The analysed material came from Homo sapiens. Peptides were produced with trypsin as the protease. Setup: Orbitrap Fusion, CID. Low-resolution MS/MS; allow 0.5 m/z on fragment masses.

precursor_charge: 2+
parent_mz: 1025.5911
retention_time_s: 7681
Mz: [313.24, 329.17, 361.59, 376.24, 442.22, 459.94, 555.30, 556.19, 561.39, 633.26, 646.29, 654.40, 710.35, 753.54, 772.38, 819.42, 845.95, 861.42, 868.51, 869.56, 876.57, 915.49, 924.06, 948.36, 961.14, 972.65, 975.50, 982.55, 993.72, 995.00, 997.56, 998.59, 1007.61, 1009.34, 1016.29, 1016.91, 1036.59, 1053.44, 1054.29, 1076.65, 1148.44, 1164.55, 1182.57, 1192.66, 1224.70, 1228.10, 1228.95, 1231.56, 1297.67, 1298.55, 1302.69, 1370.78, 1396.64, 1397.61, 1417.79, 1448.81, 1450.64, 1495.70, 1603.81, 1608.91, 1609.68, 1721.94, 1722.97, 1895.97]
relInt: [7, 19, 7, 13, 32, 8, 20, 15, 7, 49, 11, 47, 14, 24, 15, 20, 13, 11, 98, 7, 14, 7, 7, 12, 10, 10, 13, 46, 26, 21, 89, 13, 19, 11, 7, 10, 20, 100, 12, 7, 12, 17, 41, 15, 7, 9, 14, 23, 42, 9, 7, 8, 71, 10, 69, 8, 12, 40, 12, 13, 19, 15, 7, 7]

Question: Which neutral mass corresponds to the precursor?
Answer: 2049.168 Da = 2 × (m/z − 1.00728).

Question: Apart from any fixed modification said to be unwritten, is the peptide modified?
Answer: Affirmative: a TMT 6/10/11-plex tag on the N-terminus and a TMT 6/10/11-plex tag on K14.

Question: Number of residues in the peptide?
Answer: Length: 14 residues.

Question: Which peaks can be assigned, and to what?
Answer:
y1 +K[TMT6plex]: 376.24
y3 +WA: 633.26
y5 +AD: 819.42
y7 +PH: 1053.44
y8 +E: 1182.57
y9 +D: 1297.67
y10 +V: 1396.64
y11 +V: 1495.70
y12 +L: 1608.91
y13 +L: 1721.94
y13^2: 861.42
b1 +[TMT6plex]-V: 329.17
b2 +L: 442.22
b3 +L: 555.30
b4 +V: 654.40
b5 +V: 753.54
b6 +D: 868.51
b7 +E: 997.56
b9 +PH: 1231.56
b10 +A: 1302.69
b11 +D: 1417.79
b12 +W: 1603.81
y8-18: 1164.55
b8-18: 1076.65
b6+i: 869.56
b7+i: 998.59
y7+i: 1054.29
y9+i: 1298.55
y10+i: 1397.61
y13+i: 1722.97

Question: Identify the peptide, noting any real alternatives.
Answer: [TMT6plex]-VLLVVDEPHADWAK[TMT6plex]
Probability: 0.99

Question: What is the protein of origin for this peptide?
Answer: Synapsin-2 (SYN2, Q92777), residues 115 to 128.

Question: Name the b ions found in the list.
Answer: b1, b2, b3, b4, b5, b6, b7, b9, b10, b11 and b12.

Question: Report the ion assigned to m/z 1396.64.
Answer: m/z 1396.64 corresponds to y10, i.e. the last 10 residues (VDEPHADWAK), charge 1+.

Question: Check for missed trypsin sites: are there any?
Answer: Zero missed sites.